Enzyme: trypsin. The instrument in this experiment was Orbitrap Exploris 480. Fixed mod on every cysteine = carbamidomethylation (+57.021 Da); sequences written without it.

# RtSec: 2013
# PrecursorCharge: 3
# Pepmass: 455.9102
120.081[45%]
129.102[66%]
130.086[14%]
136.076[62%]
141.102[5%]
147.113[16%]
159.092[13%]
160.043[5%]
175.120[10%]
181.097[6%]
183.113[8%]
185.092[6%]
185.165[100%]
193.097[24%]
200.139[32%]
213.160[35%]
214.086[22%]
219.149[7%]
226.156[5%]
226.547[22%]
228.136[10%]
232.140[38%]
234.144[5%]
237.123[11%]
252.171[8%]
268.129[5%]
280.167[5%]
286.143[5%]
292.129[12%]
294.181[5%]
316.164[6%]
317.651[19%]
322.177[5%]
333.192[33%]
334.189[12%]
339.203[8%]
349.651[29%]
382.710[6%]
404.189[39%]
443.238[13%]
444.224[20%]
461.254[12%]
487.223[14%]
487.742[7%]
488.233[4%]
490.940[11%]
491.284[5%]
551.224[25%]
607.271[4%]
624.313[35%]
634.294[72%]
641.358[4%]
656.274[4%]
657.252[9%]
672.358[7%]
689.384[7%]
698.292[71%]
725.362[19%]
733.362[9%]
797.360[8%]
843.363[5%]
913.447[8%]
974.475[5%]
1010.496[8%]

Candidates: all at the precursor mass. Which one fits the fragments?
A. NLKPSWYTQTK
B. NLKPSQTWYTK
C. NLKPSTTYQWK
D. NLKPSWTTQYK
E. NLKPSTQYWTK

NLKPSTTYQWK, listed as C. Matches among the b and y ions: 4 for A, 4 for B, 9 for C, 4 for D and 6 for E.

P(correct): 0.99
Peak labels: y1 (147.11), y2 (333.19), y3 (461.25), y4 (624.31), y5 (725.36), y7 (913.45), y8 (1010.50), b2 (228.14), b6 (641.36), y1-H2O (129.10), y1-NH3 (130.09), y2-NH3 (316.16), y3-H2O (443.24), y3-NH3 (444.22), b3-NH3 (339.20), a2 (200.14), int PST-H2O (268.13), int PST (286.14), immonium Y (136.08), immonium W (159.09)
Looks chimeric with: LVFM[Oxidation]GDGR (2+, m/z 455.73): y1 (175.12), b2 (213.16), y2 (232.14), y4 (404.19), y5 (551.22), y6 (698.29), y7 (797.36)